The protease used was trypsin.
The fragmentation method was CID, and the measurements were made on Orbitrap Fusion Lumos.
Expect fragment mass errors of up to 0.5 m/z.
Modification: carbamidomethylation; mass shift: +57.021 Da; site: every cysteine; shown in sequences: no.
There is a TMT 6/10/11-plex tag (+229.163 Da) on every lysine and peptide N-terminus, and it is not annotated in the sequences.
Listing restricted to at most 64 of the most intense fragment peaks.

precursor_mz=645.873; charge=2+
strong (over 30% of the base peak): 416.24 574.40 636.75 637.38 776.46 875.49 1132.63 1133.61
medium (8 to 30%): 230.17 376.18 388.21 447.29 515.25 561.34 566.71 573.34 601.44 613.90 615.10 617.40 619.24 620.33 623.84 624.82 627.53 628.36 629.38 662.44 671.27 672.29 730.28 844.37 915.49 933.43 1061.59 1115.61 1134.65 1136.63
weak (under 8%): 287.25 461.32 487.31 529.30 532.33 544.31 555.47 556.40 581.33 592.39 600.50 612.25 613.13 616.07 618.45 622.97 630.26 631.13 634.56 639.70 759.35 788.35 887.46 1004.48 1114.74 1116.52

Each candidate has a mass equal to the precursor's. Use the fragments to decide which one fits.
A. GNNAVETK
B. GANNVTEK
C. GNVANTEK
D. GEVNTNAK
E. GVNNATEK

Answer: D

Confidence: almost certain
What each peak is:
  376.18 y1
  447.29 y2
  561.34 y3
  662.44 y4
  776.46 y5
  875.49 y6
  1004.48 y7
  287.25 b1
  416.24 b2
  515.25 b3
  629.38 b4
  730.28 b5
  844.37 b6
  915.49 b7
  544.31 y3-NH3
  759.35 y5-NH3
  612.25 b4-NH3
  388.21 a2
  487.31 a3
  887.46 a7
  636.75 precursor-H2O++
  630.26 b4 13C